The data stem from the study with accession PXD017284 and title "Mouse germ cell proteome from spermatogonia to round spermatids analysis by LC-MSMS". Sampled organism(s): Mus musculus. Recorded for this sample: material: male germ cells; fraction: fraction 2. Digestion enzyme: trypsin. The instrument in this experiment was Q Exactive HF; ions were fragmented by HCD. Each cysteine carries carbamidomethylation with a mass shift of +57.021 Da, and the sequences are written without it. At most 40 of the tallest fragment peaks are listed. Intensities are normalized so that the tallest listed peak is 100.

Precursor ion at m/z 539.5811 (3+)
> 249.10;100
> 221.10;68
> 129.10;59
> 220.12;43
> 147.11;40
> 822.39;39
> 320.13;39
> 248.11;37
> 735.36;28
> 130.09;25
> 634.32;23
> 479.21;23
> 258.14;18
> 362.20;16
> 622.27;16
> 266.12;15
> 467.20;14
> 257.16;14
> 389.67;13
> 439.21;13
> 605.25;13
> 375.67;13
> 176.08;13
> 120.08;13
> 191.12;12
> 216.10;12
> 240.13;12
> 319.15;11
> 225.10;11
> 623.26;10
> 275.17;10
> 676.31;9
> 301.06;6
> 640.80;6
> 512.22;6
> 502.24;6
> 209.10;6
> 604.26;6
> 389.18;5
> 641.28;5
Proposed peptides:
  QHAFSSHSTGSQSQK (confidence 99%)
PTMs: none
Molecular formula: C66H101N23O25
Calculated monoisotopic mass: 1615.7339 Da
Error: -7.7 ppm
Explained intensity: 69%
Cleavages seen: 8 of 14
Protein match: OTU domain-containing protein 4 (Otud4, B2RRE7)
Protein's organism: Mus musculus
Residues the ladder does not order: Q1-H2, F4-H7, G10-Q12
Fragment annotation:
- 249.10: b(2)-NH3
- 129.10: y(1)-H2O
- 147.11: y(1)
- 822.39: y(8)
- 320.13: b(3)-NH3
- 248.11: b(2)-H2O
- 735.36: y(7)
- 130.09: y(1)-NH3
- 634.32: y(6)
- 258.14: y(2)-NH3
- 362.20: y(3)
- 266.12: b(2)
- 467.20: b(4)-NH3
- 257.16: y(2)-H2O
- 389.67: b(7)-NH3++
- 120.08: immonium F
- 216.10: int SQ
- 319.15: b(3)-H2O
- 225.10: int SH
- 275.17: y(2)
- 676.31: y(13)++
- 640.80: y(12)++
- 512.22: b(10)-NH3++
- 209.10: int HA
- 389.18: b(7)-H2O++